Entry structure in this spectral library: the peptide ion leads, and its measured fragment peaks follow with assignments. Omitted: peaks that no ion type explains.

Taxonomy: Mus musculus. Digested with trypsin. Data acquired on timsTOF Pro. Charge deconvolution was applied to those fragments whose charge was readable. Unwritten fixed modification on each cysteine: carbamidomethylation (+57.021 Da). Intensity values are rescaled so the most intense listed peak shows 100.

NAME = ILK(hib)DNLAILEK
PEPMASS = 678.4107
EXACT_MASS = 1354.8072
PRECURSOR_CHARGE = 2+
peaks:
389.242,7 "y3"
423.290,3 "b3-H2O"
441.306,12 "b3"
573.358,4 "y5"
783.459,3 "b6"
800.490,11 "y7"
854.503,2 "b7"
855.505,3 "b7 iso1"
915.516,26 "y8"
1111.631,7 "y9-H2O"
1129.646,54 "y9"
1242.734,16 "y10"
1355.812,100 "precursor"
Assignment confidence: 90%